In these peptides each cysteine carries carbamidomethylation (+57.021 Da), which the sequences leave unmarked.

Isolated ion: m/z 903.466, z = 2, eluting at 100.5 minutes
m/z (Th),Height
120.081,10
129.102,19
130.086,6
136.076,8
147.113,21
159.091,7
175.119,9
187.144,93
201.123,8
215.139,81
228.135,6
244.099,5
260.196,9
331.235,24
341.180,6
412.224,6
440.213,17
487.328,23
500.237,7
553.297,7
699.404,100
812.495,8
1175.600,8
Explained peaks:
  147.113 y1
  260.196 y2
  331.235 y3
  487.328 y5
  699.404 y7
  812.495 y8
  1175.600 y11
  215.139 b2
  129.102 y1-H2O
  130.086 y1-NH3
  187.144 a2
  201.123 int(LS)
  228.135 int(GVA)
  440.213 int(PDGVA)
  553.297 int(PDGVAI)
Best candidate: TILSSETM(ox)DIPDGVAIK (99%)
Modified residues: oxidation on M8
Elemental formula: C77H132N18O29S
Calculated mass: 1804.9128 Da
Bonds covered: 8 of 16
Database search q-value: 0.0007
Measured neutral mass: 1804.917 Da
Order not shown by the fragments: T1-I2, L3-E6, T7-D9, P11-D12, G13-V14

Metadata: Sample origin: Arabidopsis thaliana. Sample details: material: seedlings; genotype: expressing LTi6b-GFP; treatment: control bait LTi6b-GFP; time: 10 days old; extract: GFP-Trap immunoprecipitation, on-bead trypsin digest. The sample was digested using trypsin. Setup: Q Exactive, HCD.